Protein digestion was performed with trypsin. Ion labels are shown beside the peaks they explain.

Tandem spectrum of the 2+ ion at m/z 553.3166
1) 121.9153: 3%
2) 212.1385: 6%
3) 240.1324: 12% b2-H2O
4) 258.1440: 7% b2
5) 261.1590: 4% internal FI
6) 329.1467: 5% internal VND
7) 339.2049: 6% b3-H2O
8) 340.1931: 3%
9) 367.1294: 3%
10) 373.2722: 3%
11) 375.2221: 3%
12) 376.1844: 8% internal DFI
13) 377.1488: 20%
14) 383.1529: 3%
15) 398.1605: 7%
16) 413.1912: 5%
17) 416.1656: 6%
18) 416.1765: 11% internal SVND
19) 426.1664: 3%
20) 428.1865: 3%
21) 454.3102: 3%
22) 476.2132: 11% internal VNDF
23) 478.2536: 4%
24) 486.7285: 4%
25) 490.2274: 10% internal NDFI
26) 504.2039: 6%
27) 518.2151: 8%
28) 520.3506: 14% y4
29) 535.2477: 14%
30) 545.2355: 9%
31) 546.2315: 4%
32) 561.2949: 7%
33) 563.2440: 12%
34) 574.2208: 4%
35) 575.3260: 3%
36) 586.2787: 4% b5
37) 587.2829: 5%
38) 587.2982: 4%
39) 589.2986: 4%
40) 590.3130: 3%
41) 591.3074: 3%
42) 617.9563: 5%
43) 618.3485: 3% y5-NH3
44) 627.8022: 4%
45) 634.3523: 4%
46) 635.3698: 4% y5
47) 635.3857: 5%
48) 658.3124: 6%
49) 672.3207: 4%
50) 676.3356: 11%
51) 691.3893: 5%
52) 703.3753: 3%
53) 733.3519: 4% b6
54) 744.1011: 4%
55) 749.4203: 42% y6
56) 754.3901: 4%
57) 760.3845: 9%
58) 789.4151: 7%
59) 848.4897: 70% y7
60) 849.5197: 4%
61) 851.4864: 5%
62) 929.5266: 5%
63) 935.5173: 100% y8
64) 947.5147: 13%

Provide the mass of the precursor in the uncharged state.
1104.619 Da = 2 × (m/z − 1.00728).

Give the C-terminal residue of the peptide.
Lysine (K).

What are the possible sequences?
1) (cam)-ISVNDFIIK (high, 85%)